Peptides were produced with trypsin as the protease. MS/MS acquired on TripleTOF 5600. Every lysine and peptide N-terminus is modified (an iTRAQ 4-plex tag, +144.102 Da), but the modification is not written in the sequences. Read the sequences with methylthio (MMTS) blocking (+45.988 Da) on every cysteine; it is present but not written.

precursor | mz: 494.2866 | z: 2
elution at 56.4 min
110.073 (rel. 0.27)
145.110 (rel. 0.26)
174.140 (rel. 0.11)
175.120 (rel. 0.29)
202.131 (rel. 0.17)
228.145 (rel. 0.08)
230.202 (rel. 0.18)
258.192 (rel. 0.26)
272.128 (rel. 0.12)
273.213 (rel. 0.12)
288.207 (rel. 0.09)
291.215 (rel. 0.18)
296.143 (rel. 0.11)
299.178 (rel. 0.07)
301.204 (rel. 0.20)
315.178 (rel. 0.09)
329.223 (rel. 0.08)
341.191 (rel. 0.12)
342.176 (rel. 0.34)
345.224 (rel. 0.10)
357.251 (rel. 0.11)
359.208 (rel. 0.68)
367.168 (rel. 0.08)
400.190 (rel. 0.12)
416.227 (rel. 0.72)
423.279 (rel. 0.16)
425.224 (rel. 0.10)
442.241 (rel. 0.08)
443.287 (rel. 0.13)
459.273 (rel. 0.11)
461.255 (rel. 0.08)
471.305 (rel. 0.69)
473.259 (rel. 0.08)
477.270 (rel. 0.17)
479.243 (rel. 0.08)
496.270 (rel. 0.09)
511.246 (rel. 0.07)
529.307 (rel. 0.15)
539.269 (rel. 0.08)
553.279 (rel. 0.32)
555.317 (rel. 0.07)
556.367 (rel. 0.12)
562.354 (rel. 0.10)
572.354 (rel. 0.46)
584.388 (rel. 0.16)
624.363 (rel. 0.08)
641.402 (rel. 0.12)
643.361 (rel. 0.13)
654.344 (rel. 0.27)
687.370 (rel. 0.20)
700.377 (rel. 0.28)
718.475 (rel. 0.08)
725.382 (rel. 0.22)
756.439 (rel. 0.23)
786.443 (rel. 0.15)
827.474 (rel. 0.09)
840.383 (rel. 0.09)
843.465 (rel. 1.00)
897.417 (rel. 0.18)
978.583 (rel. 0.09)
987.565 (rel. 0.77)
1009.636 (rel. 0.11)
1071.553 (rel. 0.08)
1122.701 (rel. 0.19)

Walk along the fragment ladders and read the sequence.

Taking the precursor at m/z 494.2866 with its charge of 2+, we get a neutral mass of 986.559 Da.

y fragments, read from the C-terminus, starting with one water and one proton (19.018):
y1 175.120: +156.102 = R
y2 288.207: +113.087 = L/I
y3 345.224: +57.017 = G
y4 459.273: +114.049 = N
y5 572.354: +113.081 = L/I
y6 687.370: +115.016 = D
y7 786.443: +99.073 = V
Spacing between the final y ion and MH+: 201.12 = G with the terminal +144.10

Take a proton (1.007) as the start and read the b series from the N-terminus:
b1 202.131: +201.124 = G with the terminal +144.10
b2 301.204: +99.073 = V
b3 416.227: +115.023 = D
b4 529.307: +113.080 = L/I
b5 643.361: +114.054 = N
b6 700.377: +57.016 = G
MH+ less water exceeds the last b ion by 269.18, corresponding to possibly L/I + R (order not shown)

The spectrum is assigned to GVDINGLR, calculated mass 986.563 Da. Telling L from I takes more than these masses.

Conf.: confident, 99%
Matched peaks: 175.12 -> y1 +R, 288.21 -> y2 +L, 345.22 -> y3 +G, 459.27 -> y4 +N, 572.35 -> y5 +I, 687.37 -> y6 +D, 786.44 -> y7 +V, 202.13 -> b1 +G, 301.20 -> b2 +V, 416.23 -> b3 +D, 529.31 -> b4 +I, 643.36 -> b5 +N, 700.38 -> b6 +G, 442.24 -> y4-17, 555.32 -> y5-17, 145.11 -> cleaved tag